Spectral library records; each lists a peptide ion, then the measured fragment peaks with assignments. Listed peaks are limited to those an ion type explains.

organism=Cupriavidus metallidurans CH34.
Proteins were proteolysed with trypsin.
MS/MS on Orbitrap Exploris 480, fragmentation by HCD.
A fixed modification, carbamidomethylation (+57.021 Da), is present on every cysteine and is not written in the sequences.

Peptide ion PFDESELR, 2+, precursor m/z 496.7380
120.081 373 imm. F
158.092 40 y1-17
175.119 380 y1
217.081 42 internal ES
217.133 797 a2
245.078 31 internal DE
245.129 137 b2
263.102 61 internal FD
271.176 96 y2-17
288.203 286 y2
330.163 25 internal SEL
360.157 105 b3
504.277 249 y4
615.307 73 y5-18
633.319 448 y5
730.330 38 y6-18
748.346 939 y6
877.410 30 y7-18
878.396 44 y7-17
895.413 999 y7
Match probability: 99%